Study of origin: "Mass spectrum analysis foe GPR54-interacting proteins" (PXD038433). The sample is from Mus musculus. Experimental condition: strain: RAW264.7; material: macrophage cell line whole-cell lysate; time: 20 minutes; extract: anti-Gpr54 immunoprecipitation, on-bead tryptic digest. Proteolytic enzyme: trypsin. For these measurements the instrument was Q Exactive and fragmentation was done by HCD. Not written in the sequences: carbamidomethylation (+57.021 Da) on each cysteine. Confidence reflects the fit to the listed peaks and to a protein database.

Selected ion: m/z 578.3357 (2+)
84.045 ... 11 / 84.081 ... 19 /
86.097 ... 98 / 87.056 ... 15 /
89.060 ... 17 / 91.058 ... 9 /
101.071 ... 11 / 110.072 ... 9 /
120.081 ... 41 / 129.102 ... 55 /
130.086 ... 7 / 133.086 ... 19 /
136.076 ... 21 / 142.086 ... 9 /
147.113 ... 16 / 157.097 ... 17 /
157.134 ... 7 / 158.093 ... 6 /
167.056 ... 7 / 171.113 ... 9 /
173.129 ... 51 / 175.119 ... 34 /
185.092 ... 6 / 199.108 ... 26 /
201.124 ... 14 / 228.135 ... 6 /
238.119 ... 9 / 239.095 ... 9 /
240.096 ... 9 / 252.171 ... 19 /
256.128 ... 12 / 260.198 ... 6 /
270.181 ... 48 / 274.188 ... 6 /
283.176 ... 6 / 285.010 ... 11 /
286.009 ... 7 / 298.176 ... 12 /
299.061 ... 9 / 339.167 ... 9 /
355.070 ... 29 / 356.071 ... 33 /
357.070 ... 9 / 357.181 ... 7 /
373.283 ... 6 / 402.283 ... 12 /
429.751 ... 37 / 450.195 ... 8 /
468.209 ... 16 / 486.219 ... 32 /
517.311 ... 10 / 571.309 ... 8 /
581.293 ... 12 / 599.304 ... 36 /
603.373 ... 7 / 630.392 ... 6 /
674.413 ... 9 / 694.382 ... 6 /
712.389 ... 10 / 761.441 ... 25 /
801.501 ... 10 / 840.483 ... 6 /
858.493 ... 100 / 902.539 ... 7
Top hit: (+27.99)-IGVPSATEIIK
Confidence: fairly confident
Modifications: formylation on the N-terminus
Formula: C52H90N12O17
Calculated monoisotopic mass: 1154.6547 Da
Mass error: +1.9 ppm
Intensity explained: 52%
Bonds covered: 9 of 10
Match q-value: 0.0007
Neutral mass: 1154.657 Da
Fragment ions: y1 = 147.113, y2 = 260.198, y3 = 373.283, y5 = 603.373, y6 = 674.413, y7 = 761.441, y8 = 858.493, y8^2+ = 429.751, b1 = 142.086, b2 = 199.108, b3 = 298.176, y1-H2O = 129.102, y1-NH3 = 130.086, y8-H2O = 840.483, a2 = 171.113, a3 = 270.181, int PSA-H2O = 238.119, int PSA = 256.128, int PSATE = 486.219, int PSATEI = 599.304, E-H2O immonium = 84.045, K-NH3 immonium = 84.081, L/I immonium = 86.097